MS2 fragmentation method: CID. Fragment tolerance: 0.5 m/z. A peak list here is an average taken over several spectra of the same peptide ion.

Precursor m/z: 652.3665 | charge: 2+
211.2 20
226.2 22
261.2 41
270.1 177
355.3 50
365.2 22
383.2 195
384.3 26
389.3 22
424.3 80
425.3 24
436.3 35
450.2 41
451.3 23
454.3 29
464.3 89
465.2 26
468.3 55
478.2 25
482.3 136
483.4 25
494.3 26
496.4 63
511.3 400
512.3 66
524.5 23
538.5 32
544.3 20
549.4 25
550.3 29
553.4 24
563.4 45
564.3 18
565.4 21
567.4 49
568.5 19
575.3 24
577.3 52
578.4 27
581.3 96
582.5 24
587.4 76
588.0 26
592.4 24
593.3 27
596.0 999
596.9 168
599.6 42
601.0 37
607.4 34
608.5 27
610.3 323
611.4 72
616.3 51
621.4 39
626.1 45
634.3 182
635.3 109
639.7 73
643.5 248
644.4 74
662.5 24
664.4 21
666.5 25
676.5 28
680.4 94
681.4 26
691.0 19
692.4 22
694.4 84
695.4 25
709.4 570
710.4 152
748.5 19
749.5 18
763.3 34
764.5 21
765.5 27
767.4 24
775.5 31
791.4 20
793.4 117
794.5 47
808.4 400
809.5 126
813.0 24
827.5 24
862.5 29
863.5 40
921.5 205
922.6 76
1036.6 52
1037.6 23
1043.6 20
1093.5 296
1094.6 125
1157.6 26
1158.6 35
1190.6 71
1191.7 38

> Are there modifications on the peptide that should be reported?
None.

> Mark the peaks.
y2 +NK 261.2; y3 +Y 424.3; y4 +S 511.3; y5 +V 610.3; y6 +V 709.4; y7 +V 808.4; y8 +L 921.5; y9 +D 1036.6; y10 +G 1093.5; y11 +P 1190.6; y11++ 596.0; b2 +LP 211.2; b4 +GD 383.2; b5 +L 496.4; b7 +VV 694.4; b8 +V 793.4; b10 +SY 1043.6; b11 +N 1157.6; y5-NH3 593.3; y7-NH3 791.4; b4-H2O 365.2; b5-H2O 478.2; b6-H2O 577.3; b8-H2O 775.5; b9-H2O 862.5; a5 468.3; a8 765.5; precursor-H2O++ 643.5; b4 isotope 384.3; y3 isotope 425.3; y4 isotope 512.3; y5 isotope 611.4; b7 isotope 695.4; y6 isotope 710.4; b8 isotope 794.5; y7 isotope 809.5; y8 isotope 922.6; y9 isotope 1037.6; y10 isotope 1094.6; y11 isotope 1191.7

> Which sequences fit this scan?
  LPGDLVVVSYNK - 99%

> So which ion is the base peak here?
m/z 596.0 is labelled y11++, which refers to the last 11 residues (PGDLVVVSYNK), charge 2+.